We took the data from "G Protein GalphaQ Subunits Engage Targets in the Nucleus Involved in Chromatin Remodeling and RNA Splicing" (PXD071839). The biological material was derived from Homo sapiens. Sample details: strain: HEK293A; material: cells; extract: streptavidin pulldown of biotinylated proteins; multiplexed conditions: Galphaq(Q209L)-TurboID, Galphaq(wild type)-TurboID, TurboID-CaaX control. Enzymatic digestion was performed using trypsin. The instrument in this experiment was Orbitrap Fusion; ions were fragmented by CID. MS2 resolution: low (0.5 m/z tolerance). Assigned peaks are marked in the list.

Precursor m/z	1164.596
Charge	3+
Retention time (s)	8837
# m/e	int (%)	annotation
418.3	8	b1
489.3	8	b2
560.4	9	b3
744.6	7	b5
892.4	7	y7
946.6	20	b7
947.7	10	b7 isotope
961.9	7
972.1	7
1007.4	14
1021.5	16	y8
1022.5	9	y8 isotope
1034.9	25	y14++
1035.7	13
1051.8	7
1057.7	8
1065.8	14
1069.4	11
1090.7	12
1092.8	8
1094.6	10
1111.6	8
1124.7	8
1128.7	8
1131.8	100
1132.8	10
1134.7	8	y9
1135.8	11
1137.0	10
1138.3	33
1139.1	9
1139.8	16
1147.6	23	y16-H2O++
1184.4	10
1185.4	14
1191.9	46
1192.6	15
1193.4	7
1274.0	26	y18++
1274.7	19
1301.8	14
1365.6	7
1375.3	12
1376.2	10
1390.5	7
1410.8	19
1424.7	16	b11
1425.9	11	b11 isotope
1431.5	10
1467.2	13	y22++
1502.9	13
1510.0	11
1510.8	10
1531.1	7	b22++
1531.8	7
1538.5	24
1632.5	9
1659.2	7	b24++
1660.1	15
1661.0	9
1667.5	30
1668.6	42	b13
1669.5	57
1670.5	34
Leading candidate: (tmtpro)-LAALASDFSEDMLQEK(tmtpro)IEEMAEQER [firm, 99%]
Modified residues: a TMTpro tag on the N-terminus and a TMTpro tag on K16
Monoisotopic mass: 3490.7457 Da
Bond coverage: 12 of 24
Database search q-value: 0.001
Protein: Nuclear pore complex protein Nup133 (NUP133, Q8WUM0)
Precursor neutral mass: 3490.766 Da
Residues the ladder does not order: L4-A5, S6-D7, F8-D11, M12-L13, Q14-K16, E19-E22, Q23-E24